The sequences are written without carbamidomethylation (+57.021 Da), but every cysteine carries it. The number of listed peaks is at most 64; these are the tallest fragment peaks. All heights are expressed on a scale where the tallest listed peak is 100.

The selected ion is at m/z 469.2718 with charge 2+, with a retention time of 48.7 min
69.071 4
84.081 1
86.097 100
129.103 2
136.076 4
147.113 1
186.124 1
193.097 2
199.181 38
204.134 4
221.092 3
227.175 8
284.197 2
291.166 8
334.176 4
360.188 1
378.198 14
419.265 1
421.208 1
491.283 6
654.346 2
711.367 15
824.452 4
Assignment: ILGYISSGK, probability 0.99
Modifications: none; Theoretical neutral mass: 936.5280 Da; Precursor mass error: +1.1 ppm; Explained intensity: 98%; Bonds covered: 8 of 8; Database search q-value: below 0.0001; Species: Dicentrarchus labrax
Peak identities:
84.081: immonium K-17
86.097: immonium L/I
129.103: y1-18
136.076: immonium Y
147.113: y1
186.124: y2-18
193.097: int GY-28
199.181: a2
204.134: y2
221.092: int GY
227.175: b2
284.197: b3
291.166: y3
334.176: int LGY
360.188: y4-18
378.198: y4
421.208: int GYIS
491.283: y5
654.346: y6
711.367: y7
824.452: y8

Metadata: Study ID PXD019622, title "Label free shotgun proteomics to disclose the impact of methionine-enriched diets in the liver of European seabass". The biological material was derived from Dicentrarchus labrax. The sample: material: liver; time: 85 days of feeding. The protease here was trypsin. For these measurements the instrument was Q Exactive.